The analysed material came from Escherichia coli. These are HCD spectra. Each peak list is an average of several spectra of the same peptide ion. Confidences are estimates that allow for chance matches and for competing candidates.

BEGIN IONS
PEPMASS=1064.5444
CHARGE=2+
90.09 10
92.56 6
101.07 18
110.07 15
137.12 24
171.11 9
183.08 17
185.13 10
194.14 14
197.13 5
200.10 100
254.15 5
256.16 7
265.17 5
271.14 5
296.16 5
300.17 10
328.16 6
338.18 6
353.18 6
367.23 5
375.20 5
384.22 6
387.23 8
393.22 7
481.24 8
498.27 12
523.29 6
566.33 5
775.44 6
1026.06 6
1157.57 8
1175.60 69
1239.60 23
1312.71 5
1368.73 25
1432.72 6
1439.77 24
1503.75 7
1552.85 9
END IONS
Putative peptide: AQVAQIAGK[Oxidation]PSSEVS[Oxidation]MIHAR[Oxidation] (confidence 0.60) / other (confidence 0.40)
Annotated peaks: {"101.07": "Imm-Q", "110.07": "Imm-H", "183.08": "b2-NH3", "200.10": "b2", "353.18": "b4-NH3", "384.22": "int(AQIA)", "481.24": "b5-NH3", "498.27": "b5"}